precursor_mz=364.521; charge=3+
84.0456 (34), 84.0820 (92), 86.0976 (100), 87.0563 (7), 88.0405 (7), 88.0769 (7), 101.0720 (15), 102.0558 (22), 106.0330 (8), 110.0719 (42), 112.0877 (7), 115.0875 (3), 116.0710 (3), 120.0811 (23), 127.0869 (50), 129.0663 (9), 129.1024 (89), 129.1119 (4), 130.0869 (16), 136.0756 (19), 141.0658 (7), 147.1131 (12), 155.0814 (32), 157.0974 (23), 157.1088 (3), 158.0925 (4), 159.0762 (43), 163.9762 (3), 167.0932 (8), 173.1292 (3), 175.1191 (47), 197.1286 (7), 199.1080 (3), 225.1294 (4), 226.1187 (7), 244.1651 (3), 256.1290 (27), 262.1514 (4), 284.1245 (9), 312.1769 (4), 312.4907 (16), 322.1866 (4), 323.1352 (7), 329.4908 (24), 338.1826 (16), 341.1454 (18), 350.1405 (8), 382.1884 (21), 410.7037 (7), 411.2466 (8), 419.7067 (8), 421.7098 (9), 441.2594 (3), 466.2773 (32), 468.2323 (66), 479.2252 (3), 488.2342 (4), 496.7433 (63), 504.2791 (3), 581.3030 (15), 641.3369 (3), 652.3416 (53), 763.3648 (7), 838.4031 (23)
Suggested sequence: VGPE[+57.0215]ADKYR (prob. 0.90)
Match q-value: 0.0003; Protein match: Fibrinogen gamma chain (FGG, P02679); Protein positions: 293-301; Precursor neutral mass: 1090.541 Da
Labelled peaks:
84.0456 34 ?
84.0820 92 imm. K-NH3
86.0976 100 ?
87.0563 7 ?
88.0405 7 imm. D
88.0769 7 ?
101.0720 15 ?
102.0558 22 ?
106.0330 8 ?
110.0719 42 ?
112.0877 7 imm. R-NH3
115.0875 3 ?
116.0710 3 ?
120.0811 23 ?
127.0869 50 ?
129.0663 9 ?
129.1024 89 a2
129.1119 4 imm. R
130.0869 16 ?
136.0756 19 imm. Y
141.0658 7 ?
147.1131 12 ?
155.0814 32 ?
157.0974 23 b2
157.1088 3 y1-H2O
158.0925 4 y1-NH3
159.0762 43 ?
163.9762 3 ?
167.0932 8 ?
173.1292 3 ?
175.1191 47 y1
197.1286 7 ?
199.1080 3 ?
225.1294 4 y3-NH3++
226.1187 7 ?
244.1651 3 ?
256.1290 27 ?
262.1514 4 ?
284.1245 9 ?
312.1769 4 ?
312.4907 16 y7+++
322.1866 4 ?
323.1352 7 GPE[+57.0215]-H2O internal
329.4908 24 ?
338.1826 16 y2
341.1454 18 GPE[+57.0215] internal
350.1405 8 ?
382.1884 21 ?
410.7037 7 y6-H2O++
411.2466 8 ?
419.7067 8 y6++
421.7098 9 ?
441.2594 3 ?
466.2773 32 y3
468.2323 66 y7++
479.2252 3 ?
488.2342 4 y8-NH3++
496.7433 63 y8++
504.2791 3 ?
581.3030 15 y4
641.3369 3 ?
652.3416 53 y5
763.3648 7 ?
838.4031 23 y6

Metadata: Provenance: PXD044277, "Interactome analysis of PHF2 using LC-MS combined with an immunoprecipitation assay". Sample source (organism): Homo sapiens. Experimental condition: strain: HepG2; material: cells; genotype: overexpression of Flag/SBP-tagged PHF2; extract: anti-Flag affinity pull-down; treatment: bait: Flag/SBP-PHF2. Proteins were digested with trypsin. Instrument: Q Exactive, HCD.